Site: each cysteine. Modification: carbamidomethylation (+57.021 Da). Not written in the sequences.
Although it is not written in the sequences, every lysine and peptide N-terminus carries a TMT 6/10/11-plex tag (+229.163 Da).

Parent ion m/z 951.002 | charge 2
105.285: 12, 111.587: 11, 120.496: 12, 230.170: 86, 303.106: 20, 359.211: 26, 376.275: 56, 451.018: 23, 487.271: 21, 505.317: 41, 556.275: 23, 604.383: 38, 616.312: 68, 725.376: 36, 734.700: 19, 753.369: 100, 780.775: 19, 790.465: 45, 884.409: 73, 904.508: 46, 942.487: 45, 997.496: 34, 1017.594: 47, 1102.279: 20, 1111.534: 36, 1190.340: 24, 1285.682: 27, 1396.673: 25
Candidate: EQEHMINWVEK
Confidence: confident
Other candidates: none
PTMs: only the fixed ones
Chemical formula: C79[13C]8H135N19[15N]2O24S
Intensity explained: 85%
Protein match: ATP synthase subunit b (ATP5PB, A0ABI7Z181)
Residues: 241-251
Observed mass: 1899.989 Da
What each peak is:
105.285: 12 (?), 111.587: 11 (?), 120.496: 12 (?), 230.170: 86 (whole tag), 303.106: 20 (?), 359.211: 26 (b1), 376.275: 56 (y1), 451.018: 23 (?), 487.271: 21 (b2), 505.317: 41 (y2), 556.275: 23 (b7^2), 604.383: 38 (y3), 616.312: 68 (b3), 725.376: 36 (a4), 734.700: 19 (?), 753.369: 100 (b4), 780.775: 19 (?), 790.465: 45 (y4), 884.409: 73 (b5), 904.508: 46 (y5), 942.487: 45 (precursor-NH3^2), 997.496: 34 (b6), 1017.594: 47 (y6), 1102.279: 20 (?), 1111.534: 36 (b7), 1190.340: 24 (?), 1285.682: 27 (y8), 1396.673: 25 (b9)

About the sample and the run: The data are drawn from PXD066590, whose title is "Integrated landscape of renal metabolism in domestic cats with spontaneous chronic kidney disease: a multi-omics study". Origin (species): Felis catus. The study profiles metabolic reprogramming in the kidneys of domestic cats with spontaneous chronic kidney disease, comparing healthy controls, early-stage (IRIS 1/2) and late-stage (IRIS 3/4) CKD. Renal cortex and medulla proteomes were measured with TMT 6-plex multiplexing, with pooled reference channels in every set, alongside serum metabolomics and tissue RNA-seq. The protein sample was treated with trypsin for digestion. Instrument for these spectra: Orbitrap Fusion Lumos.